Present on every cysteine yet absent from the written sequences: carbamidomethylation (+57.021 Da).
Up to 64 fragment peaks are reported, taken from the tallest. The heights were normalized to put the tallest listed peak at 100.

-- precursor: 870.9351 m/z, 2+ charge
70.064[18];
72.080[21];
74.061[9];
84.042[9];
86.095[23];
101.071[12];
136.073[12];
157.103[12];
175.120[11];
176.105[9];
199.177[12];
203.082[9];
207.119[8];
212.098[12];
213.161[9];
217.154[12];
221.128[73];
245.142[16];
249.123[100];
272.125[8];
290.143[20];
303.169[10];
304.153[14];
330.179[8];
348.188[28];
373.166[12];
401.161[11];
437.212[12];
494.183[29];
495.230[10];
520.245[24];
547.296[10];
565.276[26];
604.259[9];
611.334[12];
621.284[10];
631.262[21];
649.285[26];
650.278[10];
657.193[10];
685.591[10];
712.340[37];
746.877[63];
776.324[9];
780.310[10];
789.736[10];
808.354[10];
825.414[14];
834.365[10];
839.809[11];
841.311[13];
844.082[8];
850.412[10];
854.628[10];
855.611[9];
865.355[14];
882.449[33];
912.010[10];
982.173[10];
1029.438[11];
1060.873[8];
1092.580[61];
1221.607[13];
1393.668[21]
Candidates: {"TFVGDEPIGLFAGFDR": "very strong, 99%"}
PTMs: none
Chemical formula: C81H117N19O24
Theoretical neutral mass: 1739.8519 Da
Backbone bonds with an ion: 11 of 15
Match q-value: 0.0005
Protein: Uncharacterized protein (HFX_2910, I3R8M0)
Position in protein: 89-104
Precursor neutral mass: 1739.856 Da
Residues whose order the peaks leave open: T1-F2, G4-D5, P7-I8, A12-G13
Fragment annotation:
- 70.064: imm(P)
- 72.080: imm(V)
- 74.061: a1
- 86.095: imm(L/I)
- 175.120: y1
- 221.128: a2
- 249.123: b2
- 272.125: internal VGD
- 290.143: y2
- 330.179: b3-H2O
- 348.188: b3
- 437.212: y3
- 520.245: b5
- 565.276: y5
- 621.284: a6
- 631.262: b6-H2O
- 649.285: b6
- 712.340: y6
- 746.877: y14(2+)
- 825.414: y7
- 882.449: y8
- 1092.580: y10
- 1221.607: y11
- 1393.668: y13

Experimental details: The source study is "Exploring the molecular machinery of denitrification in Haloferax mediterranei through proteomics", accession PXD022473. Organism(s): Haloferax mediterranei ATCC 33500. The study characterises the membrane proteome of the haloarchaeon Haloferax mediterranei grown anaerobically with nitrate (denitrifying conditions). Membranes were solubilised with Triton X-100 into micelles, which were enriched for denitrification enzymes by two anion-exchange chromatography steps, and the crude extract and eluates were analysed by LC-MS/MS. The proteins underwent trypsin digestion. The spectra were recorded with CID fragmentation.